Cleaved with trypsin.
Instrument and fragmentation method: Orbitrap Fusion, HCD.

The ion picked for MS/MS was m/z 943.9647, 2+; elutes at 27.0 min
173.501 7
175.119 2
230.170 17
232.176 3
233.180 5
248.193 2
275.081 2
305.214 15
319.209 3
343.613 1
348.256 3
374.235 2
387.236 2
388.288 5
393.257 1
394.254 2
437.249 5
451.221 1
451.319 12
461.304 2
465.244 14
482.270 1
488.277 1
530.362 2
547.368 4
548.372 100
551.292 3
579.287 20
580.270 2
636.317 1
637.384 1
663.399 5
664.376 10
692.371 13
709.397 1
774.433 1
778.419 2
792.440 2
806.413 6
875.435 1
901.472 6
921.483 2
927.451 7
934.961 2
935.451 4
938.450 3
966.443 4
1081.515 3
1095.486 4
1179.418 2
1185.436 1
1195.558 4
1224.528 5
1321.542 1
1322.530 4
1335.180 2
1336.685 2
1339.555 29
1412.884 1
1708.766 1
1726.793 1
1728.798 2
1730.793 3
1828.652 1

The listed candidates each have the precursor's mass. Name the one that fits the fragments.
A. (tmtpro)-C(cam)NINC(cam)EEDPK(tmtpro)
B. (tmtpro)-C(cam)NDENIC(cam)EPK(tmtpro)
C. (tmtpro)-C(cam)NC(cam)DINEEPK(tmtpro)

A: (tmtpro)-C(cam)NINC(cam)EEDPK(tmtpro).

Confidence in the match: 0.99
Marked peaks: 275.081 is int(NC(cam)) | 305.214 is intact tag | 437.249 is a1 | 451.319 is y1 | 465.244 is b1 | 530.362 is y2-H2O | 548.372 is y2 | 551.292 is a2 | 579.287 is b2 | 663.399 is y3 | 664.376 is a3 | 692.371 is b3 | 774.433 is y4-H2O | 778.419 is a4 | 792.440 is y4 | 806.413 is b4 | 921.483 is y5 | 934.961 is precursor-H2O(2+) | 935.451 is precursor-NH3(2+) | 938.450 is a5 | 966.443 is b5 | 1081.515 is y6 | 1095.486 is b6 | 1195.558 is y7 | 1224.528 is b7 | 1321.542 is b8-H2O | 1322.530 is b8-NH3 | 1339.555 is b8